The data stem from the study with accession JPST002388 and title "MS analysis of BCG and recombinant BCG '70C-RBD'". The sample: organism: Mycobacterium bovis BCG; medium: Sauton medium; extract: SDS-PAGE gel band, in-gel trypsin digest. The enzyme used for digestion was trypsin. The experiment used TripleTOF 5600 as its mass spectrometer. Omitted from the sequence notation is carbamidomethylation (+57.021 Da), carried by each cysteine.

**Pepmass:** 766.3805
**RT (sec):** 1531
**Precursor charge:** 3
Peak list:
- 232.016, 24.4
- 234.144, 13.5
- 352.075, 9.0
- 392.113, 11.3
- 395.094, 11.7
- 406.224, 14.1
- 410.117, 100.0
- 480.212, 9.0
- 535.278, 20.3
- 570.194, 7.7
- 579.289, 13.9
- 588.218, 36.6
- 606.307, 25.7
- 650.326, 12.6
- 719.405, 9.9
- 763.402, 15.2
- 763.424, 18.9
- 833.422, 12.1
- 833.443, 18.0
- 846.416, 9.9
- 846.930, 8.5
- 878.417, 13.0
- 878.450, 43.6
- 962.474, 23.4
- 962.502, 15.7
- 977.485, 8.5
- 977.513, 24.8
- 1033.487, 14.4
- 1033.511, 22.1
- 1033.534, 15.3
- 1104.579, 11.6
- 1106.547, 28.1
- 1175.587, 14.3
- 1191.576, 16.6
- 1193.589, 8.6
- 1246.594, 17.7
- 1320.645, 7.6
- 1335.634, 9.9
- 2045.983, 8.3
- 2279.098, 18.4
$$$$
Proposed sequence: DGAHVVAIDVESAAENLAETASK
P(correct): 0.99
Modifications: none
Theoretical neutral mass: 2296.1183 Da
Precursor error: +0.6 ppm
Intensity explained: 53%
Bonds covered: 16 of 22
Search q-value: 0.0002
Stretches of unproven order: D1-V5, T20-A21, S22-K23
Matched peaks: 234.144 y2, 406.224 y4, 480.212 b5, 535.278 y5, 579.289 b6, 606.307 y6, 650.326 b7, 719.405 y7, 763.402 b8, 833.443 y8, 846.416 b17^2, 878.450 b9, 962.474 y9, 977.513 b10, 1033.511 y10, 1106.547 b11, 1175.587 b12-H2O, 1191.576 y12, 1193.589 b12, 1246.594 b13-H2O, 1320.645 y13, 1335.634 b14, 2045.983 b21-H2O